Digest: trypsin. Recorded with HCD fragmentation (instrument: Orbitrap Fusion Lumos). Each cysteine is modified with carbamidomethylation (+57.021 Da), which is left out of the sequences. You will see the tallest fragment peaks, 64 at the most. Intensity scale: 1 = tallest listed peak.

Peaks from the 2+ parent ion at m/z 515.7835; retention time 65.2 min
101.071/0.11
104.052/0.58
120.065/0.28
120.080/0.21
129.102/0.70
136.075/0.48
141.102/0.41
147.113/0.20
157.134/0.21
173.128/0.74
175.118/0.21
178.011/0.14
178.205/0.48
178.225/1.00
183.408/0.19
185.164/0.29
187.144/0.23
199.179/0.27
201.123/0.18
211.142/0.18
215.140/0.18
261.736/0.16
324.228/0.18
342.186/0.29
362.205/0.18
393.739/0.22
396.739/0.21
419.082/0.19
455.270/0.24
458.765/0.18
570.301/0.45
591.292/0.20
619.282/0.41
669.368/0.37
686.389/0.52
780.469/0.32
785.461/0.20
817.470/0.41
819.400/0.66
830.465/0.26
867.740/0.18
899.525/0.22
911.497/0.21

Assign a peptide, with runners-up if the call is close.
MPLLDVK(+114.04)T
Probability: 99%

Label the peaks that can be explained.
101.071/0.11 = unassigned
104.052/0.58 = immonium M
120.065/0.28 = y1
120.080/0.21 = unassigned
129.102/0.70 = unassigned
136.075/0.48 = unassigned
141.102/0.41 = unassigned
147.113/0.20 = unassigned
157.134/0.21 = unassigned
173.128/0.74 = unassigned
175.118/0.21 = unassigned
178.011/0.14 = unassigned
178.205/0.48 = unassigned
178.225/1.00 = unassigned
183.408/0.19 = unassigned
185.164/0.29 = unassigned
187.144/0.23 = unassigned
199.179/0.27 = unassigned
201.123/0.18 = unassigned
211.142/0.18 = unassigned
215.140/0.18 = unassigned
261.736/0.16 = unassigned
324.228/0.18 = int PLL
342.186/0.29 = b3
362.205/0.18 = y2
393.739/0.22 = unassigned
396.739/0.21 = unassigned
419.082/0.19 = unassigned
455.270/0.24 = b4
458.765/0.18 = unassigned
570.301/0.45 = b5
591.292/0.20 = unassigned
619.282/0.41 = unassigned
669.368/0.37 = b6
686.389/0.52 = unassigned
780.469/0.32 = int PLLDVK(+114.04)
785.461/0.20 = unassigned
817.470/0.41 = unassigned
819.400/0.66 = unassigned
830.465/0.26 = unassigned
867.740/0.18 = unassigned
899.525/0.22 = y7
911.497/0.21 = b7

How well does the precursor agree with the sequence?
The m/z calculates to 515.7837, so the error is -0.4 ppm.